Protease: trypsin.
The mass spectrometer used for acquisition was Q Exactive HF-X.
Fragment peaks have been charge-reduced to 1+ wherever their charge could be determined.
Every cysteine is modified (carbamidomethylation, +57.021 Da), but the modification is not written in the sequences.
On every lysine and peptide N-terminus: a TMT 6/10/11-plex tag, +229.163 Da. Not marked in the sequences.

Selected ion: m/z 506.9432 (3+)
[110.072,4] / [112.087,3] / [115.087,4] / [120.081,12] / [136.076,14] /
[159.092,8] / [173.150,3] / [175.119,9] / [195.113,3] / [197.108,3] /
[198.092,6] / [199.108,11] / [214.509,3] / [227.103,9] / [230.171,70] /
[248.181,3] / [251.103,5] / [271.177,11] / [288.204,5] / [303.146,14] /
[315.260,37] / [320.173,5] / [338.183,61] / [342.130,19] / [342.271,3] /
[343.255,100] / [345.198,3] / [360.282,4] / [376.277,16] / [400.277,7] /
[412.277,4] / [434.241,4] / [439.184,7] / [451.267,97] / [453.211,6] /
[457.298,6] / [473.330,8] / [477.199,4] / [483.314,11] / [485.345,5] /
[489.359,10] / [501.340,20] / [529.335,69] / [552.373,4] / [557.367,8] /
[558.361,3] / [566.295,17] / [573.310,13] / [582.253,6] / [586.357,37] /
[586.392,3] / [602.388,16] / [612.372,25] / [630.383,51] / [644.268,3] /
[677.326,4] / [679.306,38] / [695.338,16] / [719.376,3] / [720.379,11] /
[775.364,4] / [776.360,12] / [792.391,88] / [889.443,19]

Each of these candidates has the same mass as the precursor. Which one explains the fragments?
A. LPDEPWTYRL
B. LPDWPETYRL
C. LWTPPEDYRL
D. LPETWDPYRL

The answer is LWTPPEDYRL, option C. A count of matched b and y ions gives 3 for A, 3 for B, 9 for C and 3 for D.

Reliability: 0.99
Fragment matches: 112.087 Imm-R-NH3 | 136.076 Imm-Y | 159.092 Imm-W | 195.113 PP internal | 199.108 TP internal | 227.103 PE internal | 230.171 intact tag | 271.177 y2-NH3+ | 288.204 y2+ | 315.260 a1+ | 320.173 YR internal | 342.130 PED internal | 343.255 b1+ | 434.241 y3-NH3+ | 439.184 PPED internal | 451.267 y3+ | 501.340 a2+ | 529.335 b2+ | 566.295 y4+ | 602.388 a3+ | 612.372 b3-H2O+ | 630.383 b3+ | 677.326 y5-H2O+ | 695.338 y5+ | 775.364 y6-NH3+ | 792.391 y6+ | 889.443 y7+